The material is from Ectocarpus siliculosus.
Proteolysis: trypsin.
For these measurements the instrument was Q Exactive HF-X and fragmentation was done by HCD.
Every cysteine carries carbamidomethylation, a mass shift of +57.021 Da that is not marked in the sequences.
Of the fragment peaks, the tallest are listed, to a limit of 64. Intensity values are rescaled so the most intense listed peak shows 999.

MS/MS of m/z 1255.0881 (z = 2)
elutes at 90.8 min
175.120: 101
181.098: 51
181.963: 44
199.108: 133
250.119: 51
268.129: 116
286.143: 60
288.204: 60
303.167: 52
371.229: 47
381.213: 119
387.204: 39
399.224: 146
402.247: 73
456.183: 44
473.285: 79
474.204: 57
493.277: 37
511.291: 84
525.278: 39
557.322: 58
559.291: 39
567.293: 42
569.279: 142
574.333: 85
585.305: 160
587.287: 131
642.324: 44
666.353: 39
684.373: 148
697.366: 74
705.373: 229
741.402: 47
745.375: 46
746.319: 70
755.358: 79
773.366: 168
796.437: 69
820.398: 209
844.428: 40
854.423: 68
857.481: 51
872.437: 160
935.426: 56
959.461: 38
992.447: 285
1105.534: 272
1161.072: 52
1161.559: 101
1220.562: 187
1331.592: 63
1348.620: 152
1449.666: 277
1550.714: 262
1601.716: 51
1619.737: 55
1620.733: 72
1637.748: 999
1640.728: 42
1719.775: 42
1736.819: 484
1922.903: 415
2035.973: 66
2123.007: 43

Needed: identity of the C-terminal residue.
Arginine (R)

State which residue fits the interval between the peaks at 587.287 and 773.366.
Between the peaks lies a gap of 186.079, matching tryptophan (W), for which the residue mass is 186.079.

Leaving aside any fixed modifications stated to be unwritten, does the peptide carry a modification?
None.

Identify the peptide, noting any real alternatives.
GMPTSLWVSTTQDLGDDMTANLR [0.99]

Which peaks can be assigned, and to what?
175.120	y1
181.098	internal-PT-H2O
199.108	internal-PT
268.129	internal-PTS-H2O
286.143	internal-PTS
288.204	y2
387.204	internal-SLW
399.224	internal-PTSL
402.247	y3
473.285	y4
474.204	b5
559.291	a6
569.279	b6-H2O
574.333	y5
585.305	internal-PTSLW
587.287	b6
684.373	internal-PTSLWV
705.373	y6
745.375	a7
755.358	b7-H2O
773.366	b7
820.398	y7
854.423	b8-H2O
872.437	b8
935.426	y8
959.461	b9
992.447	y9
1105.534	y10
1161.559	b11
1220.562	y11
1331.592	y12-NH3
1348.620	y12
1449.666	y13
1550.714	y14
1619.737	y15-H2O
1620.733	y15-NH3
1637.748	y15
1719.775	y16-NH3
1736.819	y16
1922.903	y17
2035.973	y18
2123.007	y19

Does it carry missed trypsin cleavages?
Missed cleavages: none.

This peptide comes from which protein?
Adhesin domain-containing protein (Esi_0024_0144, D8LJ91), residues 99 to 121.